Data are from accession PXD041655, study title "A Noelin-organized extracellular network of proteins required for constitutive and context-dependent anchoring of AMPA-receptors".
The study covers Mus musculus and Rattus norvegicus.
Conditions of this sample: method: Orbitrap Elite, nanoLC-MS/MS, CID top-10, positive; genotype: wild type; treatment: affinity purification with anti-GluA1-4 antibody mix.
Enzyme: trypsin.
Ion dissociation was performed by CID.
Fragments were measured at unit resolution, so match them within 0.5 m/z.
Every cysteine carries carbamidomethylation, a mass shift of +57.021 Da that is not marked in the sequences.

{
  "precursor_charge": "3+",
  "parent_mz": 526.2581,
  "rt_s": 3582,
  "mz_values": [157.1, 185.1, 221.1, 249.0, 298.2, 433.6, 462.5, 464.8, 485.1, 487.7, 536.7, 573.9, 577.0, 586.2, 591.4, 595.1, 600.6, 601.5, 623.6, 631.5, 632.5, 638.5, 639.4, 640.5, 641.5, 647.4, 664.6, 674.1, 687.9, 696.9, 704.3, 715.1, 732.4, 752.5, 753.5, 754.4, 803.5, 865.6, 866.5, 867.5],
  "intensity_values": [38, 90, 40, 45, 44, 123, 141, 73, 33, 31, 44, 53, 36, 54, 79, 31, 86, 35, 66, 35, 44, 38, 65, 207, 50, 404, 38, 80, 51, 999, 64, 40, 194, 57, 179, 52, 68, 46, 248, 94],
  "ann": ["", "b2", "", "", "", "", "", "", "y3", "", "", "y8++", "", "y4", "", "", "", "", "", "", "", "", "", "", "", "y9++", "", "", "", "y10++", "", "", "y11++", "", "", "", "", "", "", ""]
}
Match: IAVFDKMWTYM[Oxidation]R 98%
Modifications: oxidation on M11
Chemical formula: C73H109N17O18S2
Error: -3.4 ppm
Explained intensity: 44%
Cleavages seen: 6 of 11
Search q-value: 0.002
Measured neutral mass: 1575.752 Da
Order not shown by the fragments: D5-W8, Y10-R12